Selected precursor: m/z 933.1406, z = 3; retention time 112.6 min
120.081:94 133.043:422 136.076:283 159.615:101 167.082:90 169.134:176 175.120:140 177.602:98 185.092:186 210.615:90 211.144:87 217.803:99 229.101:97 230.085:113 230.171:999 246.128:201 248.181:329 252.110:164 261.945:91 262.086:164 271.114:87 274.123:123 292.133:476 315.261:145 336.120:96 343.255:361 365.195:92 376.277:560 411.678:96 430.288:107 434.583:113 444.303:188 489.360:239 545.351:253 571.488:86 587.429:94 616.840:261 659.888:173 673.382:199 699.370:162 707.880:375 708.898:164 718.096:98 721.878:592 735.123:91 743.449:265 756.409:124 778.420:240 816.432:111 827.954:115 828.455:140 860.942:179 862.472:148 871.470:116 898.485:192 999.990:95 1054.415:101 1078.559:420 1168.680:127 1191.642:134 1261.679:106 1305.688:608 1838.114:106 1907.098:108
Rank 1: (+229.16)-LTTPTYGDLNHLVSATM(+15.99)SGVTTC(+57.02)L
ID confidence: 99%
PTMs: a TMT 6/10/11-plex tag on the N-terminus, oxidation on M17 and carbamidomethylation on C23 | Molecular formula: C117[13C]4H198N29[15N]O41S2 | Theoretical neutral mass: 2796.3877 Da | Precursor error: +4.4 ppm | Share of listed intensity explained: 49% | Residues the ladder does not order: P4-T5, Y6-D8, A15-T22, C23-L24
Interpreted peaks:
133.04  imm(C(cam))
136.08  imm(Y)
230.17  intact tag
274.12  y2-H2O
292.13  y2
315.26  a1
336.12  internal YGD
343.26  b1
365.20  internal LNH
444.30  b2
545.35  b3
721.88  b11(2+)
743.45  b5
778.42  b12(2+)
827.95  b13(2+)
828.46  b13(2+) isotope
862.47  b14-H2O(2+)
871.47  b14(2+)
1078.56  b8
1191.64  b9
1305.69  b10

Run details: The sample was obtained from Mus musculus. The sample: material: spinal cord, Triton X-100 insoluble fraction; extract: 0.5% Triton X-100 insoluble fraction. Protease used: trypsin. Measurements were performed with Orbitrap Fusion Lumos as the instrument.